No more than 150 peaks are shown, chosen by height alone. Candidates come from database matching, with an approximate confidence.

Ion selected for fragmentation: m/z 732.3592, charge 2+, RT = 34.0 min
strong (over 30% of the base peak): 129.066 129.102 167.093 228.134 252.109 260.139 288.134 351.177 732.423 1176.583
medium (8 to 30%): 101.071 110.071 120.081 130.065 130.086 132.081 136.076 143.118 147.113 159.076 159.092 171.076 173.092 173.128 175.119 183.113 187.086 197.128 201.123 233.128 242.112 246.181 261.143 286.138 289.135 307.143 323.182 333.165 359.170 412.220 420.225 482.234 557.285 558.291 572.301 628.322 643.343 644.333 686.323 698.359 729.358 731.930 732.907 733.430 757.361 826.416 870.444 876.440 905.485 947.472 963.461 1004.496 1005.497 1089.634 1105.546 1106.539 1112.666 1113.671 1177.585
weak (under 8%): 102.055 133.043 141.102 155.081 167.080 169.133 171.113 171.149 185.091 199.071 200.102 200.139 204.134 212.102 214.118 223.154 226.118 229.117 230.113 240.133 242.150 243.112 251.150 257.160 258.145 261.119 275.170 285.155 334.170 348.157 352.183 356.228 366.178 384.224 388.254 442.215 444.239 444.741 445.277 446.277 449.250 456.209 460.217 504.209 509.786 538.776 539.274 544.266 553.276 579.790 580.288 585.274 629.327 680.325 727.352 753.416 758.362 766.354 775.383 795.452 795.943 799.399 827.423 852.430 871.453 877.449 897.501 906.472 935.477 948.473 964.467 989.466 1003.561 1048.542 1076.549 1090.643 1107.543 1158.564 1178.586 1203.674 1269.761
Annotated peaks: 147.11 -> y1 +K, 307.14 -> y2 +C[Carbamidomethyl], 420.23 -> y3 +I, 557.29 -> y4 +H, 628.32 -> y5 +A, 775.38 -> y6 +F, 876.44 -> y7 +T, 947.47 -> y8 +A, 1004.50 -> y9 +G, 1105.55 -> y10 +T, 553.28 -> y10++, 1176.58 -> y11 +A, 288.13 -> b2 +TW, 359.17 -> b3 +A, 460.22 -> b4 +T, 129.10 -> y1-H2O, 130.09 -> y1-NH3, 539.27 -> y4-H2O, 544.27 -> y10-H2O++, 1158.56 -> y11-H2O, 579.79 -> y11-H2O++, 260.14 -> a2, 212.10 -> internal ATG-H2O, 230.11 -> internal ATG, 110.07 -> immonium H, 120.08 -> immonium F, 133.04 -> immonium C(cam), 159.09 -> immonium W, 261.14 -> a2 iso1, 289.14 -> b2 iso1, 558.29 -> y4 iso1, 629.33 -> y5 iso1, 877.45 -> y7 iso1, 948.47 -> y8 iso1, 1005.50 -> y9 iso1, 1177.59 -> y11 iso1, 1178.59 -> y11 iso2
Candidate sequences:
#1 TWATGATFAHIC[Carbamidomethyl]K (high)
Modified residues: carbamidomethylation on C12 | Molecular formula: C66H98N18O18S | Theoretical neutral mass: 1462.7027 Da | Matched intensity: 38% | Cleavages seen: 11 of 12 | Source protein: Exosome RNA helicase MTR4 (MTREX, P42285) | Organism: Homo sapiens | Measured neutral mass: 1462.704 Da | Residues the ladder does not order: T1-W2

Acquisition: Sample source (organism): Homo sapiens. Recorded for this sample: run type: fraction series; strain: MHCC97H; material: cells; health: hepatocellular carcinoma; method: Q Exactive, data-dependent LC-MS/MS. How were the ions fragmented? By HCD.